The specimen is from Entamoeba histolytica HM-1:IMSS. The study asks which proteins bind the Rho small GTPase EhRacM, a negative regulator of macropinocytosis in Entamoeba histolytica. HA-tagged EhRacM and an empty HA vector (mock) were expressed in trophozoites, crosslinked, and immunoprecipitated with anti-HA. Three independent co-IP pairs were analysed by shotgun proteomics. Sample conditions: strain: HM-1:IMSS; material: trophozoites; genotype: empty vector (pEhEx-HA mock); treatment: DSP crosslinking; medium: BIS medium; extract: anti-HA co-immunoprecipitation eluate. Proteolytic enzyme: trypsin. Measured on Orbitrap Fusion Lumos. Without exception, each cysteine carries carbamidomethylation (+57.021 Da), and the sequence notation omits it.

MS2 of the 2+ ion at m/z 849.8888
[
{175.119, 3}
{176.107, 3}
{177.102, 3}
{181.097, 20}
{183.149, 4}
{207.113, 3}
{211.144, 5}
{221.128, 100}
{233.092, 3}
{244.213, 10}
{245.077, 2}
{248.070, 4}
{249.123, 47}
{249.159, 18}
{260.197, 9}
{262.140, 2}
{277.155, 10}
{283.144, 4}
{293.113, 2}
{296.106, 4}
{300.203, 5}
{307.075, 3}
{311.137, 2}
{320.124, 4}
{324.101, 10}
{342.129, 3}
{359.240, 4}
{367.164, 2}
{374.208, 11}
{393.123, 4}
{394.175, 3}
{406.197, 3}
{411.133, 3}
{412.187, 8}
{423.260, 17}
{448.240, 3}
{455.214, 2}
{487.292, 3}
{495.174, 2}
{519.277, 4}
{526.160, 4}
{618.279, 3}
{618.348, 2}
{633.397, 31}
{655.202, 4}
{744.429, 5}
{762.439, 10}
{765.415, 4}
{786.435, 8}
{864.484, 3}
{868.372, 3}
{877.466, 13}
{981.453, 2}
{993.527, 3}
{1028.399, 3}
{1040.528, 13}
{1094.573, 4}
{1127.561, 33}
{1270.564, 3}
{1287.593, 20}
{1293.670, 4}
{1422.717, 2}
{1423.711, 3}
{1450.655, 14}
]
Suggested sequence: TFYCSYDEPIYIK
Chance of being right: 0.99
Could also be: none
PTMs: only the fixed ones; Chemical formula: C80H111N15O24S; Calculated mass: 1697.7647 Da; Intensity explained: 77%; Backbone bonds with an ion: 9 of 12; From protein: Adaptor protein (AP) family protein (EHI_013040, B1N2V8); Location: 322-334; Protein's organism: Entamoeba histolytica
Peak assignments:
* 221.128 = a2
* 249.123 = b2
* 1127.561 = y9
* 633.397 = y5
* 1287.593 = y10
* 249.159 = internal IY-CO
* 423.260 = y3
* 1450.655 = y11
* 877.466 = y7
* 1040.528 = y8
* 374.208 = internal PIY
* 324.101 = internal YC
* 762.439 = y6
* 277.155 = internal IY
* 260.197 = y2
* 412.187 = b3
* 211.144 = internal PI
* 744.429 = y6-H2O
* 183.149 = internal PI-CO
* 296.106 = internal YC-CO
* 283.144 = internal FY-CO
* 393.123 = internal YCS-H2O
* 526.160 = internal CSYD
* 248.070 = internal CS
* 487.292 = internal PIYI
* 411.133 = internal YCS
* 342.129 = internal DEP
* 394.175 = b3-H2O
* 1270.564 = y10-NH3
* 245.077 = internal DE
* 455.214 = internal DEPI
* 495.174 = internal SYDE
* 311.137 = internal FY